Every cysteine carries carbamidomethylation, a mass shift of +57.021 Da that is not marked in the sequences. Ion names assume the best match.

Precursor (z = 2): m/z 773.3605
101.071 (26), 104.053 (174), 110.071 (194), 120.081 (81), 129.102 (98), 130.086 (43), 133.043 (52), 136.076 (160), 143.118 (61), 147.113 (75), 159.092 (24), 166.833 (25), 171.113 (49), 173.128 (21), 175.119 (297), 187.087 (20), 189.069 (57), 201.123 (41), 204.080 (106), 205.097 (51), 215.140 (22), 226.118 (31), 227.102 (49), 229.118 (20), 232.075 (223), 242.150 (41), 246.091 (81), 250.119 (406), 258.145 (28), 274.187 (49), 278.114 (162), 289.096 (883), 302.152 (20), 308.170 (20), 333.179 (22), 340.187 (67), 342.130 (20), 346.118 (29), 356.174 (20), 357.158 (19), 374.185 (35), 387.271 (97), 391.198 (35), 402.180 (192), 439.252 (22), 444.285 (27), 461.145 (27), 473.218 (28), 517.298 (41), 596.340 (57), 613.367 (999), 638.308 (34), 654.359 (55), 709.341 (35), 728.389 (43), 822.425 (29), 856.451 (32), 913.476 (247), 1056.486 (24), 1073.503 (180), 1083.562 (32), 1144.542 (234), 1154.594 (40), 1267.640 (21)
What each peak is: 101.071 [immonium Q], 104.053 [immonium M], 133.043 [immonium C(cam)], 143.118 [internal-GL-CO], 171.113 [internal-GL], 175.119 [y_1], 189.069 [internal-MG], 204.080 [a_2], 227.102 [internal-PE], 232.075 [b_2], 242.150 [internal-GLA], 274.187 [y_2], 289.096 [b_3], 302.152 [internal-MGL], 340.187 [internal-PEL], 342.130 [internal-DPE], 346.118 [internal-CGQ], 374.185 [a_4], 387.271 [y_3], 402.180 [b_4], 439.252 [internal-PELV], 461.145 [internal-CGQD], 473.218 [b_5], 596.340 [y_5-NH3], 613.367 [y_5], 728.389 [y_6], 856.451 [y_7], 913.476 [y_8], 1056.486 [y_9-NH3], 1073.503 [y_9], 1144.542 [y_10]
Proposed peptides:
1) [+43.0058]-GMGLACGQDPELVR [high, 99%]
Calculated mass: 1544.7075 Da
Precursor mass error: -0.7 ppm
Share of listed intensity explained: 69%
Bonds covered: 11 of 13
Protein's organism: Homo sapiens
Order taken from the database: G1-M2, P10-E11

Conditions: Sample origin: Homo sapiens. Experimental condition: clinical group: histologically normal; time: adult; material: monocytes; extract: basic reversed-phase peptide fractionation; method: basic reversed-phase fractionation, LTQ Orbitrap Velos; fraction: 18. Proteolytic enzyme: trypsin. Fragmentation mode: HCD.